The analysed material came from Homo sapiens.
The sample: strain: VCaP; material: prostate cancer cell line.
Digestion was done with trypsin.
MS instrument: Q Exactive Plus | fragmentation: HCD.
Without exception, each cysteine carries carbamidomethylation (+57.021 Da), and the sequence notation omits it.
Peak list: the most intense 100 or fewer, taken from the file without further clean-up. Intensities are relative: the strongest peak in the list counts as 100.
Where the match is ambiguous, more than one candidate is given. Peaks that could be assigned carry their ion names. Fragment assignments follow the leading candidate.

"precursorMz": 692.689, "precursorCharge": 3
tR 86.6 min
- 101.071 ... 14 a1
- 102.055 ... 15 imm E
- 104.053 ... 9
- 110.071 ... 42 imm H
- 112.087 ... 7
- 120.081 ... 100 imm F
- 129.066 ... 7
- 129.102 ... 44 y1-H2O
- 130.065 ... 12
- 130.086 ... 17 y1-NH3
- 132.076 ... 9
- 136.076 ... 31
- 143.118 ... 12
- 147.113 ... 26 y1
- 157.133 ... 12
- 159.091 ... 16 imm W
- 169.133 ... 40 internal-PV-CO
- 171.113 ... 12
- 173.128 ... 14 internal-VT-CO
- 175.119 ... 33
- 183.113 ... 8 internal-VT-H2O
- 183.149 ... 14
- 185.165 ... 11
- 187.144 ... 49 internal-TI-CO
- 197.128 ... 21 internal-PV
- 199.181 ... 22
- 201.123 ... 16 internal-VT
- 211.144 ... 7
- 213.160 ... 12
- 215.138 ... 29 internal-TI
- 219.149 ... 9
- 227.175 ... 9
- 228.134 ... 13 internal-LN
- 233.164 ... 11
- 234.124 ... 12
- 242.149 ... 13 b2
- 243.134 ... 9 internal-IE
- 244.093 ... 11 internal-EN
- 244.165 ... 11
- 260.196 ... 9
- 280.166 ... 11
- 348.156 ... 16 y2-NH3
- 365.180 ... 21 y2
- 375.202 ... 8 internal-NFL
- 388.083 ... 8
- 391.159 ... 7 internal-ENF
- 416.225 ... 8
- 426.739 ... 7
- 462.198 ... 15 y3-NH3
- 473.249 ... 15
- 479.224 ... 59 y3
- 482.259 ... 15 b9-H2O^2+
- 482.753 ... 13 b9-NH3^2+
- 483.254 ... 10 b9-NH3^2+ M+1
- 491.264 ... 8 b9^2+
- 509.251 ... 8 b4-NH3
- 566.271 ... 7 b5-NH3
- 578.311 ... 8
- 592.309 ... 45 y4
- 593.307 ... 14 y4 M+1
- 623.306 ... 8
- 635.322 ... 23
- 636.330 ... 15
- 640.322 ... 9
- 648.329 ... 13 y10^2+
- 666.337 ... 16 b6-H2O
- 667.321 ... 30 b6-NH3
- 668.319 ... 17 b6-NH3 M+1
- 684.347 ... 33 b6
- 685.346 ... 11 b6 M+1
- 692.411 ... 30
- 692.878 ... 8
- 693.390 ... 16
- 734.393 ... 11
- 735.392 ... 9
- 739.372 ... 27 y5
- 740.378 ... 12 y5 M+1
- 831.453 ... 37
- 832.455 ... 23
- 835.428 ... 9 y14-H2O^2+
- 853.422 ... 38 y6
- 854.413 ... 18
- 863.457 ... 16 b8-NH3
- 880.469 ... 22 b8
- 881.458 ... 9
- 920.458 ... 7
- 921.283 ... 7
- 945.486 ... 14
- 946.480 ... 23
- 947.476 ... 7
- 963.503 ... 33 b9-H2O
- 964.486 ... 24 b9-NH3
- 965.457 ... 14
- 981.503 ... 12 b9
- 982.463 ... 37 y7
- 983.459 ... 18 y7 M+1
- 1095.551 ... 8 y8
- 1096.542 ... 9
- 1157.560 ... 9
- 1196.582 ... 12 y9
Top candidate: QLFHGTPVTIENFLNW[+31.9898]K
Posterior probability: 90%
PTMs: dioxidation on W16; Share of listed intensity explained: 64%; Bond coverage: 12 of 16; Taxon: Homo sapiens